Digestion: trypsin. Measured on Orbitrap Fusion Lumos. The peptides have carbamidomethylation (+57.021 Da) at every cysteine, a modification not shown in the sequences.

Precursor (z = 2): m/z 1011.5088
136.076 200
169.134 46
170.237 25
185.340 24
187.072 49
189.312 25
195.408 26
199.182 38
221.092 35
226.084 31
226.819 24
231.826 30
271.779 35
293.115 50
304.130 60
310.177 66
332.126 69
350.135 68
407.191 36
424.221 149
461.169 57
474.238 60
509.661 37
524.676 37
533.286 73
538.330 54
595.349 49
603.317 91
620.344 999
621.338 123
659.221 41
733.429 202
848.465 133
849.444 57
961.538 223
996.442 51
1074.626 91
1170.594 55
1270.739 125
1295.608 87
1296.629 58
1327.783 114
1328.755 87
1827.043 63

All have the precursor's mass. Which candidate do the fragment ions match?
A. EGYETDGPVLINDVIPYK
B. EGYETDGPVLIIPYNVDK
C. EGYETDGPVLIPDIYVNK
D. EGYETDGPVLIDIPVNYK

Candidate D, EGYETDGPVLIDIPVNYK.

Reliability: high, 99%
Ions assigned:
imm. Y 136.076
b2 187.072
internal-GY 221.092
internal-YE 293.115
y2 310.177
b3-H2O 332.126
b3 350.135
y3-NH3 407.191
y3 424.221
b4-H2O 461.169
internal-PVNY 474.238
internal-PVLID 538.330
y5-NH3 603.317
y5 620.344
y6 733.429
y7 848.465
y8 961.538
y9 1074.626
y11 1270.739
y12 1327.783